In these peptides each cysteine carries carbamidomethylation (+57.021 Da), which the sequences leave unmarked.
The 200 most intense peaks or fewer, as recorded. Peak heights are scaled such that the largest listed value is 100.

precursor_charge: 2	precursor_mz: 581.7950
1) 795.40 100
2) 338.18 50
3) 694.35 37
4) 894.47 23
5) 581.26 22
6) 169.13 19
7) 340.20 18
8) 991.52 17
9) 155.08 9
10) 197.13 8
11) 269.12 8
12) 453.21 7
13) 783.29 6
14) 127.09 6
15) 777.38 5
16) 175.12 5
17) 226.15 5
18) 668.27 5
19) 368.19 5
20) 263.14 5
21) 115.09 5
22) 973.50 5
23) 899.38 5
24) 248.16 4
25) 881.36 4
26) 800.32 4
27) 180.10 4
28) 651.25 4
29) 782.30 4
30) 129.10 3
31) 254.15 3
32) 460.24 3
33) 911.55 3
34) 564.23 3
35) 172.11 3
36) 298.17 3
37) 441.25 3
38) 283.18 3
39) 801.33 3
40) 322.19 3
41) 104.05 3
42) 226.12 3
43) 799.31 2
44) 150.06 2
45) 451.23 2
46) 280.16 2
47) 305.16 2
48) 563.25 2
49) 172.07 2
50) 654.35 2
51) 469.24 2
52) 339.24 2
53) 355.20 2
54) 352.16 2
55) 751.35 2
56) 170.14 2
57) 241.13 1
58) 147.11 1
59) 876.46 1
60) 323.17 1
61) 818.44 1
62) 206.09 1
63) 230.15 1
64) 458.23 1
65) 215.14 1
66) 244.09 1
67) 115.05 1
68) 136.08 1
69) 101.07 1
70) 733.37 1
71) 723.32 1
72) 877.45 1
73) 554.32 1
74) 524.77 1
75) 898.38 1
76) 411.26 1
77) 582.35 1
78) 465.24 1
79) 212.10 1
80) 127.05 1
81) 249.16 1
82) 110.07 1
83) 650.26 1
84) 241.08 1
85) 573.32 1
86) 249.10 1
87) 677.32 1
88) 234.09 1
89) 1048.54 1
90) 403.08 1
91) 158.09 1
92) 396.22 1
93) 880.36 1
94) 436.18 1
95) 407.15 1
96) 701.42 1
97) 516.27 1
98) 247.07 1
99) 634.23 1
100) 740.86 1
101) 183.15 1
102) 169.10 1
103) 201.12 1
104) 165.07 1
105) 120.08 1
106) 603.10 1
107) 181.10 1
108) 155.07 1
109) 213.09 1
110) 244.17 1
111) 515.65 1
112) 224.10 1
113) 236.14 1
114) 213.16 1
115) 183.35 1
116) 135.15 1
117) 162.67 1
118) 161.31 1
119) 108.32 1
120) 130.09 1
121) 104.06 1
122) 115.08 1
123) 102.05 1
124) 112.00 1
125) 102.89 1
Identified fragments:
y1: 175.12
y2: 338.18
y3: 453.21
y5: 694.35
y6: 795.40
y7: 894.47
y8: 991.52
y9: 1048.54
y9++: 524.77
b2: 115.05
b3: 172.07
b4: 269.12
b5: 368.19
b6: 469.24
y1-NH3: 158.09
y3-NH3: 436.18
y7-H2O: 876.46
y7-NH3: 877.45
y8-H2O: 973.50
b6-H2O: 451.23
a4: 241.13
a5: 340.20
a6: 441.25
internal GP-CO: 127.09
internal GP: 155.08
internal PV-CO: 169.13
internal PV: 197.13
internal VT: 201.12
internal GGP: 212.10
internal TL: 215.14
internal QD: 244.09
internal GPV: 254.15
internal PVT-H2O: 280.16
internal PVT: 298.17
internal GPVT: 355.20
internal QDY: 407.15
internal PVTL: 411.26
internal TLQD: 458.23
internal PVTLQD: 654.35
immonium Q: 101.07
immonium Y: 136.08
internal PV-CO 13C: 170.14
Best match: GGGPVTLQDYR
Confidence: 99%
Chemical formula: C50H79N15O17 | Explained intensity: 68% | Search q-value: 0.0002 | Observed mass: 1161.575 Da

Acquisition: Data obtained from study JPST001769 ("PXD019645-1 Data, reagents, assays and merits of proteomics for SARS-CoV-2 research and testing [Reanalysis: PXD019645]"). Peptides were generated by digestion with trypsin. Data were collected on Orbitrap Fusion Lumos.